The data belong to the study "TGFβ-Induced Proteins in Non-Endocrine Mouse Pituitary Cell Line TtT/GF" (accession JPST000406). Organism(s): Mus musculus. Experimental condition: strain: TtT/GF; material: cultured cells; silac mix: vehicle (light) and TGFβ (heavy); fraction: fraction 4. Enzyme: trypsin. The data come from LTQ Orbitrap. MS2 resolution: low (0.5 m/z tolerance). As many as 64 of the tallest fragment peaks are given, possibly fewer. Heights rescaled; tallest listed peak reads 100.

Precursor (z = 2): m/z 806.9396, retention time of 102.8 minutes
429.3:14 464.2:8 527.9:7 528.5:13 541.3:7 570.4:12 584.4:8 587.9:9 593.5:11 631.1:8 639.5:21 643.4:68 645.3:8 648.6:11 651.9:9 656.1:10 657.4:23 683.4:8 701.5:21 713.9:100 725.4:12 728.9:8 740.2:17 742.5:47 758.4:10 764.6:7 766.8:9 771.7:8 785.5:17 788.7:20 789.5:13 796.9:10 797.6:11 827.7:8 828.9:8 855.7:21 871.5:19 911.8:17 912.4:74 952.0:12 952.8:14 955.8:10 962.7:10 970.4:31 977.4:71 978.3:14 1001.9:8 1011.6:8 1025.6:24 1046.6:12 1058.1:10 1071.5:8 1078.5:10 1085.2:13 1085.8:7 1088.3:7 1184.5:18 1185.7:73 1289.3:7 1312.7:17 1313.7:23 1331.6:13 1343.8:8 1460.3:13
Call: SVLQC[Carbamidomethyl]LGIVDVFEK[Label:13C(6)] (very high, 99%)
Modifications: carbamidomethylation on C5 and a heavy SILAC label on K14
Chemical formula: C66[13C]6H119N17O22S
Monoisotopic mass: 1611.8638 Da
Share of listed intensity explained: 53%
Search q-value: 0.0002
Organism: Mus musculus
Precursor neutral mass: 1611.865 Da
Order not shown by the fragments: S1-V2, D10-V11, E13-K14
Assigned peaks: 713.9 y12(2+), 912.4 y8, 1185.7 y10, 643.4 y5, 742.5 y6, 970.4 b9, 1025.6 y9, 657.4 y11(2+), 1313.7 y11, 855.7 y7, 701.5 b6, 871.5 b8, 429.3 y3, 1331.6 b12, 725.4 y6-NH3, 570.4 b5-H2O, 593.5 y10(2+), 758.4 b7, 683.4 b6-H2O, 584.4 y10-H2O(2+)